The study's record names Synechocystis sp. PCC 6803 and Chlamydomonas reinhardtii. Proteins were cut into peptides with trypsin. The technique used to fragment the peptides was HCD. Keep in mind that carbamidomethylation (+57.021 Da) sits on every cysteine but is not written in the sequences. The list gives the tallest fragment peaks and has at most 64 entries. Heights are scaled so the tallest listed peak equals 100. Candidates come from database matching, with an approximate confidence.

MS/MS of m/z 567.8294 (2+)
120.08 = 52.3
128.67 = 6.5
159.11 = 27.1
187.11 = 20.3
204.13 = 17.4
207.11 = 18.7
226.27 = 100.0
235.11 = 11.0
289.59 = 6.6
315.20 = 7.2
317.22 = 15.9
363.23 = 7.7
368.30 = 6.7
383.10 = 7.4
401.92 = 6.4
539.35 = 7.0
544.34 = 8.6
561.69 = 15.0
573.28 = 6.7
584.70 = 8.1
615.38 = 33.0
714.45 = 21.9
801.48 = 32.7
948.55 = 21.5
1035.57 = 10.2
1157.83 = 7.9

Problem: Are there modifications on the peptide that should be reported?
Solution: No, there is none to report.

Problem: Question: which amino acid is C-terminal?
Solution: That is lysine (K).

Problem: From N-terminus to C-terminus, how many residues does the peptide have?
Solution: It has 11 residues.

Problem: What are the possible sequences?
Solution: VSFSVANILGK
Est. probability: 0.99
Competing matches: none in contention

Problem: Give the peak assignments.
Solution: 120.08 -> imm F, 615.38 -> y6, 801.48 -> y8, 159.11 -> a2, 714.45 -> y7, 948.55 -> y9, 187.11 -> b2, 207.11 -> SF-CO internal, 204.13 -> y2, 317.22 -> y3, 235.11 -> SF internal, 1035.57 -> y10, 544.34 -> y5

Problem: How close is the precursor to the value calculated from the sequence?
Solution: Against the calculated m/z of 567.8295, the error is -0.2 ppm.

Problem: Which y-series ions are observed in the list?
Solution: y2, y3, y5, y6, y7, y8, y9 and y10.

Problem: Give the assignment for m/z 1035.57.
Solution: m/z 1035.57 is identified as y10, representing the last 10 residues (SFSVANILGK), charge 1+.